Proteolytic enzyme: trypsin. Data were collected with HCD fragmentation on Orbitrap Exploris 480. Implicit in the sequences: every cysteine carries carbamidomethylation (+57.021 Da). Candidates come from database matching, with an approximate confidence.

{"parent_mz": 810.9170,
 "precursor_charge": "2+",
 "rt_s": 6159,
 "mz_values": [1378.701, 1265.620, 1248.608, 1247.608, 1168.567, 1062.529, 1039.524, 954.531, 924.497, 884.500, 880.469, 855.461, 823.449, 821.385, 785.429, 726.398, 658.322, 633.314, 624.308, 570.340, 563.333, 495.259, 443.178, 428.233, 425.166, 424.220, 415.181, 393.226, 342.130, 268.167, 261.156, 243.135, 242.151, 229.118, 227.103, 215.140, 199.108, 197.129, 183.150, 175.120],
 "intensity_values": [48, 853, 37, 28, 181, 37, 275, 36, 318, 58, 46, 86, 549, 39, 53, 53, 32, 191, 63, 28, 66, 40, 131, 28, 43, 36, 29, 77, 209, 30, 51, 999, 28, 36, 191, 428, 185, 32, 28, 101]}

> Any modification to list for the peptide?
No, none to report.

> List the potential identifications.
IEIPEDTPYGIFAR
Match confidence: 0.99

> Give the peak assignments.
b2 243.14, y11 1265.62, y7 823.45, a2 215.14, y8 924.50, y9 1039.52, int. PED 342.13, y11++ 633.31, int. PE 227.10, int. TP 199.11, y10 1168.57, int. PEDT 443.18, y1 175.12, y3 393.23, y5 563.33, y11-H2O++ 624.31, y6 726.40, y12 1378.70, y11-H2O iso1 1248.61, y11-H2O 1247.61
Probable second peptide in the scan: LDAKPTASAVEATLIQYYAYNK, charge 3, m/z 810.76; its peaks: b2 229.12, y2 261.16, y3 424.22, y4 495.26, y5 658.32, y6 821.39, b9 855.46, b10 954.53, y8 1062.53